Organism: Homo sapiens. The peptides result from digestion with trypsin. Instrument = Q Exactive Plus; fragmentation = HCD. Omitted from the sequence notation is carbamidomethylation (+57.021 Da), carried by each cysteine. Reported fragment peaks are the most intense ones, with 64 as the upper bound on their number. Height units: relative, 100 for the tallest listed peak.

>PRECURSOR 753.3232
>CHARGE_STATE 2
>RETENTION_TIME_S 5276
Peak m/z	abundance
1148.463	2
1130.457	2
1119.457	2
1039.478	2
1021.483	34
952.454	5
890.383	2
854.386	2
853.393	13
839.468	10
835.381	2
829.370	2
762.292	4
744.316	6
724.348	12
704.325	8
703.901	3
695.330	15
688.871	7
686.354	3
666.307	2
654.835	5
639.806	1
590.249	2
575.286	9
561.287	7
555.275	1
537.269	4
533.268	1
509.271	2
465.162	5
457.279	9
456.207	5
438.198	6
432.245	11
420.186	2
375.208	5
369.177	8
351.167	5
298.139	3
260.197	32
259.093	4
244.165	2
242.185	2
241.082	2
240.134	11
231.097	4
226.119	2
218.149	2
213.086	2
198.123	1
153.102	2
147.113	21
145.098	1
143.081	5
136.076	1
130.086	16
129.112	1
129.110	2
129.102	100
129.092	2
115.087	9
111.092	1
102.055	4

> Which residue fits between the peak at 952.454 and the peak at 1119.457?
Gap: 167.003 | Match: serine (S) with phosphorylation | Residue mass: 166.998

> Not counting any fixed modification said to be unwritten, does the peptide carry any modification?
Yes, it is modified: phosphorylation on S4.

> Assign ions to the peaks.
102.055 a1, 129.102 y1-H2O, 130.086 y1-NH3, 136.076 imm(Y), 147.113 y1, 231.097 a2, 241.082 b2-H2O, 242.185 y2-H2O, 259.093 b2, 260.197 y2, 369.177 b3-H2O, 432.245 y4, 456.207 b4-H3PO4, 465.162 internal YEGD, 555.275 b5-H3PO4, 561.287 y5, 724.348 y6, 744.316 parent-H2O²⁺, 835.381 y7-H2O, 853.393 y7, 952.454 y8, 1021.483 y9-H3PO4, 1119.457 y9, 1148.463 b10-H3PO4

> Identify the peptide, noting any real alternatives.
EEKS[Phospho]VEYEGDLK [firm, 99%]

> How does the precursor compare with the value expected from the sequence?
Using the theoretical m/z of 753.3240, one obtains an error of -1.1 ppm.